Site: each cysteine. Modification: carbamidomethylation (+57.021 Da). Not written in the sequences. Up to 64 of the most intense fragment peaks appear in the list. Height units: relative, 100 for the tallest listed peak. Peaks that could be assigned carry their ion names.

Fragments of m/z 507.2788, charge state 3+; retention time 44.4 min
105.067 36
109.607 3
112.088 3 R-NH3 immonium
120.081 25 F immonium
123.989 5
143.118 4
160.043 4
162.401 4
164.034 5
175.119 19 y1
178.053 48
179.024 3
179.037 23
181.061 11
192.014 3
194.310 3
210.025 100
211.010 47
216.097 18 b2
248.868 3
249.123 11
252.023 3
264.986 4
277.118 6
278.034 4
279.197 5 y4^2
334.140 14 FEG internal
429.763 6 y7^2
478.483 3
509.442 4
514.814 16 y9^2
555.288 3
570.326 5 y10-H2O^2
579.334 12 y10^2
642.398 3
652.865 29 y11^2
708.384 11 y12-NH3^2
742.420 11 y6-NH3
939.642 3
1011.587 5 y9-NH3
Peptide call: SQFEGIVSDLIRR
Assignment confidence: 99%
Modified residues: none
Calculated monoisotopic mass: 1518.8154 Da
Share of listed intensity explained: 34%
Backbone bonds with an ion: 6 of 12
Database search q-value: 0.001
Measured neutral mass: 1518.815 Da
Residues the ladder does not order: S1-Q2, G5-I6, V7-D9, L10-R12

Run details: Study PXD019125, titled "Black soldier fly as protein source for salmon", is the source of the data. The sample was taken from Salmo salar. Conditions of this sample: material: skin mucus; time: 7 weeks of feeding. Peptides were generated by digestion with trypsin. Spectra were acquired by HCD fragmentation; the instrument was Q Exactive.